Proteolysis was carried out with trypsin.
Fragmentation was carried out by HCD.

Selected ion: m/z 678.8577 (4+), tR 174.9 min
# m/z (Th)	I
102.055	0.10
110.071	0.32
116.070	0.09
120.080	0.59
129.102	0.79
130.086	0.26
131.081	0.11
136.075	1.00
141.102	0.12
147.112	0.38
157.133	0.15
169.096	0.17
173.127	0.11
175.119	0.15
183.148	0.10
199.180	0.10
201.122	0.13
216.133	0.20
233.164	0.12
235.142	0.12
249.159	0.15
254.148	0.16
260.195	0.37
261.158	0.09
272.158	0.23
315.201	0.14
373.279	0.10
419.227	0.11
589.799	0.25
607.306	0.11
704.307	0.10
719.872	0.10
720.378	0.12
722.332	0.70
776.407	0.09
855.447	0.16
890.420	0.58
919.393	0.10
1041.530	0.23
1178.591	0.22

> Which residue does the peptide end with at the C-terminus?
It is lysine (K).

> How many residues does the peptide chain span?
Its length is 23 residues.

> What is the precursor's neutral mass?
The expression (m/z − 1.00728) × 4 evaluates to 2711.402 Da.

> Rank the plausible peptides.
SKVYEDPALSAIFLHNNYNYILK (very high, 99%)

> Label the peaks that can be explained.
102.055,imm. E
110.071,imm. H
120.080,imm. F
129.102,y1-H2O
130.086,y1-NH3
136.075,imm. Y
141.102,PA-CO internal
147.112,y1
169.096,PA internal
173.127,LS-CO internal
201.122,LS internal
216.133,b2
233.164,IF-CO internal
254.148,ALS-H2O internal
260.195,y2
261.158,IF internal
272.158,ALS internal
315.201,b3
373.279,y3
419.227,SAIF internal
589.799,y9++
607.306,b5
719.872,y11++
720.378,y11++ M+1
722.332,b6
855.447,y14++
890.420,b8
1041.530,y8
1178.591,y9